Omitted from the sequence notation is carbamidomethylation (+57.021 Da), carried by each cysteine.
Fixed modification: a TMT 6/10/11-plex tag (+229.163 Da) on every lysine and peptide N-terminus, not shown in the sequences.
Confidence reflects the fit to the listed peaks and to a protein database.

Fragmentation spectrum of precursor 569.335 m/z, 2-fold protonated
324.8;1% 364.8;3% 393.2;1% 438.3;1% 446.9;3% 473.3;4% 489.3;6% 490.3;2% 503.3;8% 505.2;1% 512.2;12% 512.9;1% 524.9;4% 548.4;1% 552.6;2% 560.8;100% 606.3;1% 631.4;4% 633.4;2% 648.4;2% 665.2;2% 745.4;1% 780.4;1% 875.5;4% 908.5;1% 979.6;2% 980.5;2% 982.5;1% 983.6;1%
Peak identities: b5²⁺ at 446.9 | y4-NH3 at 473.3 | b6²⁺ at 503.3 | parent-H2O²⁺ at 560.8 | b3-NH3 at 631.4 | b3 at 648.4 | b5-NH3 at 875.5
Interpretation: YVRPFLN (98%)
Mods: only the fixed ones; Formula: C52[13C]4H85N12[15N]O12; Explained intensity: 70%; Backbone bonds with an ion: 3 of 6; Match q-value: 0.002; Protein: 26S proteasome non-ATPase regulatory subunit 11 (PSMD11, O00231); Residues: 72-78; Observed mass: 1136.655 Da; Specificity: one end was not made by the enzyme; Order not shown by the fragments: Y1-R3, P4-F5

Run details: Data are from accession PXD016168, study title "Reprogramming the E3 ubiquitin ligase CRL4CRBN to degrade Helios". The biological source of the sample is Homo sapiens. The sample: run type: fraction series; strain: Jurkat; material: cells; health: T-cell acute lymphoblastic leukemia cell line; time: 4 hours; tmt channels: vehicle (DMSO) x3, ALV1 1 µM, ALV2 1 µM; fraction: 7. Proteolysis was carried out with trypsin. Fragmentation was carried out by CID, with Orbitrap Fusion Lumos as the instrument. Expect fragment mass errors of up to 0.5 m/z.